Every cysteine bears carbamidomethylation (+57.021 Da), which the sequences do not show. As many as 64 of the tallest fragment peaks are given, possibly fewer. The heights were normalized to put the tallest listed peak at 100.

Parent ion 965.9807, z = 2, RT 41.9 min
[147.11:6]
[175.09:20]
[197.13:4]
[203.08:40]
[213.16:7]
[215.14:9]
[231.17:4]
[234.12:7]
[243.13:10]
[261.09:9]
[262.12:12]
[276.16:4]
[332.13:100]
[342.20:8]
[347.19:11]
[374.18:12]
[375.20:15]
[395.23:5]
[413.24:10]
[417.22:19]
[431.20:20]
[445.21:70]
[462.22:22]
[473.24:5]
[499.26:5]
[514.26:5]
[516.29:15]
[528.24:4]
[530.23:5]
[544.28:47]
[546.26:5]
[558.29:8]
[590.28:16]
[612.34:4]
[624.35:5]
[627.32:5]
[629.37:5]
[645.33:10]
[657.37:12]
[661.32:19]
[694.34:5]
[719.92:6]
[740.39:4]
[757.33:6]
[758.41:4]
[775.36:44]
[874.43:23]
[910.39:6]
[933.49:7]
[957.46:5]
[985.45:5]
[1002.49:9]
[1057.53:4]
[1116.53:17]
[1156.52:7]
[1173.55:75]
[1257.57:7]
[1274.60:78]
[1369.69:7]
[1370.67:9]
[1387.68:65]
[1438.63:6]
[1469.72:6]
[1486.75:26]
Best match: AMEIVLTGNQVNAQDAEK [99%]
PTMs: none; Elemental formula: C80H135N23O30S; Calculated mass: 1929.9466 Da; Error: +0.1 ppm; Cleavages seen: 16 of 17; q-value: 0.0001; From protein: Probable enoyl-CoA hydratase, mitochondrial (PSYICH_LOCUS2354, A0A9P0G7N4); Species: Psylliodes chrysocephalus; Order not shown by the fragments: A1-M2
Matched peaks:
| m/z | ion |
|---|---|
| 147.11 | y1 |
| 276.16 | y2 |
| 347.19 | y3 |
| 462.22 | y4 |
| 590.28 | y5 |
| 661.32 | y6 |
| 775.36 | y7 |
| 874.43 | y8 |
| 1002.49 | y9 |
| 1116.53 | y10 |
| 1173.55 | y11 |
| 1274.60 | y12 |
| 1387.68 | y13 |
| 694.34 | y13 2+ |
| 1486.75 | y14 |
| 203.08 | b2 |
| 332.13 | b3 |
| 445.21 | b4 |
| 544.28 | b5 |
| 657.37 | b6 |
| 758.41 | b7 |
| 1057.53 | b10 |
| 985.45 | y9-NH3 |
| 1156.52 | y11-NH3 |
| 1257.57 | y12-NH3 |
| 740.39 | b7-H2O |
| 175.09 | a2 |
| 417.22 | a4 |
| 516.29 | a5 |
| 629.37 | a6 |
| 957.46 | precursor-NH3 2+ |
| 197.13 | int(LT-H2O) |
| 213.16 | int(IV) |
| 215.14 | int(LT) |
| 243.13 | int(EI) |
| 261.09 | int(ME) |
| 342.20 | int(EIV) |
| 374.18 | int(MEI) |
| 473.24 | int(MEIV) |

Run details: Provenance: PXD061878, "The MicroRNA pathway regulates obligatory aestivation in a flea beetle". The sample originates from Psylliodes chrysocephalus. The sample: material: whole body, adult females (pool of 4). The proteins had been digested by trypsin. The fragmentation method was HCD, and the measurements were made on Q Exactive.